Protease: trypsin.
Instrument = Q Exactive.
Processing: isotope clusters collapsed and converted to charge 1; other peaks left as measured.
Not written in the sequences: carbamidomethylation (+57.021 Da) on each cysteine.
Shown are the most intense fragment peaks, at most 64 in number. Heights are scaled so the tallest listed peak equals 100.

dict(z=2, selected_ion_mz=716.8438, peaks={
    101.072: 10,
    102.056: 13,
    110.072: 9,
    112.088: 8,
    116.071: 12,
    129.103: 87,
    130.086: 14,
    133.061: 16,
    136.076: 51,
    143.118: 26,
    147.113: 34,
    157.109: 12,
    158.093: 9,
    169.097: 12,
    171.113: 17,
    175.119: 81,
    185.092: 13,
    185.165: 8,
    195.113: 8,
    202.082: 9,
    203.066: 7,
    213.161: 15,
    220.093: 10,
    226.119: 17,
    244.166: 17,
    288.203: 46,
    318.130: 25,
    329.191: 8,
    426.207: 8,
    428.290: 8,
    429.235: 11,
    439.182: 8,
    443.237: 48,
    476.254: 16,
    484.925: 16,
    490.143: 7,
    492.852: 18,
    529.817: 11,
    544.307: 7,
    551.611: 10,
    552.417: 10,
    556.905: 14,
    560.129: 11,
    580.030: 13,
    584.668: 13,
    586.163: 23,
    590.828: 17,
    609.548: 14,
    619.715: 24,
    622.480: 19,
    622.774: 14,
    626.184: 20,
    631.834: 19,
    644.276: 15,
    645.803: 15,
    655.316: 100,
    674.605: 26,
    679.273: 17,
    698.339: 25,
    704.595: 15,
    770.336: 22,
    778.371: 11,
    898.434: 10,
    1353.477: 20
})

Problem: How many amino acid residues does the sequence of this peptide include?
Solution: Residues: 13.

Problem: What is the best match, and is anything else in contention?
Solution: GLNSYKDPDNPGR (prob. 99%)

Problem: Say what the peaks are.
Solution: imm. R-NH3 112.088 | imm. Y 136.076 | a2 143.118 | y1-H2O 157.109 | y1-NH3 158.093 | b2 171.113 | y1 175.119 | y3 329.191 | y4-NH3 426.207 | y4 443.237 | y11-H2O++ 622.774 | y6 655.316 | y7 770.336 | b7 778.371 | y8 898.434

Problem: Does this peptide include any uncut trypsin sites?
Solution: No cut occurred after K6, so the count is 1.

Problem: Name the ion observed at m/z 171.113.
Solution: The signal at m/z 171.113 corresponds to b2, namely the first 2 residues (GL), charge 1+.

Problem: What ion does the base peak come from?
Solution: The signal at m/z 655.316 corresponds to y6, namely the last 6 residues (PDNPGR), charge 1+.

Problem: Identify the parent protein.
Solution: Histone acetyltransferase KAT6A (KAT6A, Q92794), residues 67 to 79.